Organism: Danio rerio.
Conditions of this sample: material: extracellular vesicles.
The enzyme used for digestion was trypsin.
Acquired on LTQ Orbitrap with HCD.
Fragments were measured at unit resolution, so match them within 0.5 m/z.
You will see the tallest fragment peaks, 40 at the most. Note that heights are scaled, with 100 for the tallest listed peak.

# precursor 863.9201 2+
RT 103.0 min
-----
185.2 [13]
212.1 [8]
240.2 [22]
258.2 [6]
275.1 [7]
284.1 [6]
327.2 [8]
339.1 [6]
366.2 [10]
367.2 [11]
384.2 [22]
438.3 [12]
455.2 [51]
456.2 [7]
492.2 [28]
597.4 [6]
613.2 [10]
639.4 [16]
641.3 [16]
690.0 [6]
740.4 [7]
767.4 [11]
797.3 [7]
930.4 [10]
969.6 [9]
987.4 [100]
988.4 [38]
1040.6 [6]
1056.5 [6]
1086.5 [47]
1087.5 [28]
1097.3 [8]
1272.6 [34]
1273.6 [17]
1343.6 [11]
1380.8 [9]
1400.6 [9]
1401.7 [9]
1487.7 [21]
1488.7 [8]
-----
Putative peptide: [Delta:H(2)C(2)]-VNSGAWVGYQFPGYR
Estimated probability: 0.85
Alternatives: -
Modifications: an acetaldehyde adduct on the N-terminus
Theoretical neutral mass: 1725.8263 Da
Explained intensity: 85%
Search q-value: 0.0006
Neutral mass: 1725.826 Da
Order not fixed by the main ion series: V1-N2, P12-R15
What each peak is: a2 = 212.1, b2 = 240.2, b3 = 327.2, b4-H2O = 366.2, b4-NH3 = 367.2, b4 = 384.2, b5-NH3 = 438.3, b5 = 455.2, b5 M+1 = 456.2, y4 = 492.2, a6 = 613.2, y5 = 639.4, b6 = 641.3, b7 = 740.4, y6 = 767.4, b8 = 797.3, y7 = 930.4, y8 = 987.4, y8 M+1 = 988.4, y9 = 1086.5, y9 M+1 = 1087.5, y10 = 1272.6, y10 M+1 = 1273.6, y11 = 1343.6, y12 = 1400.6, y13 = 1487.7, y13 M+1 = 1488.7